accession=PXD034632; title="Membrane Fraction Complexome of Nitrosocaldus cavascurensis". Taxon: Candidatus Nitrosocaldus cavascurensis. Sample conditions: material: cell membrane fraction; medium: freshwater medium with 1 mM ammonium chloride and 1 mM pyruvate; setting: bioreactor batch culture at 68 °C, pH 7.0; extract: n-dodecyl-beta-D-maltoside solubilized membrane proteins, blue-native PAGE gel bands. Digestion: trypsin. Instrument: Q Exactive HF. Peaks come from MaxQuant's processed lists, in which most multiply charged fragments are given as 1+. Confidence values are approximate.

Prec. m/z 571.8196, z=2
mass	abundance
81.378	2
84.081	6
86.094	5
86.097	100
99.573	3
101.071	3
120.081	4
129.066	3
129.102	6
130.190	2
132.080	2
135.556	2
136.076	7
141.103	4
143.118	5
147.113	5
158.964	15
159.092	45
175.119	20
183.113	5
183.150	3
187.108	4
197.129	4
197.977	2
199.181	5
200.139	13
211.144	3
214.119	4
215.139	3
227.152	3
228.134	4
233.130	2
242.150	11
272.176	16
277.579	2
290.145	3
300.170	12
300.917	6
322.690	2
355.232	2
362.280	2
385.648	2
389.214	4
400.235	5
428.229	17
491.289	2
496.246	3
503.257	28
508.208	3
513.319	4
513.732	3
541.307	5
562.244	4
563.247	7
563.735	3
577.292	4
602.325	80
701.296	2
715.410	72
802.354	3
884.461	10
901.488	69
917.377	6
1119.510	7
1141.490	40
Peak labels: 86.097 is imm(L/I) | 101.071 is a2 | 129.066 is b2 | 159.092 is imm(W) | 175.119 is y1 | 214.119 is VN internal | 242.150 is b3 | 272.176 is IW-CO internal | 290.145 is y2 | 300.170 is IW internal | 389.214 is y3 | 400.235 is a4 | 428.229 is b4 | 503.257 is y4 | 513.319 is a5 | 541.307 is b5 | 602.325 is y5 | 715.410 is y6 | 884.461 is y7-NH3 | 901.488 is y7
Call: AGIWLVNVDR
Estimated probability: 0.99
Modifications: none; Elemental formula: C52H83N15O14; Monoisotopic mass: 1141.6244 Da; Error: +0.2 ppm; Order not shown by the fragments: A1-G2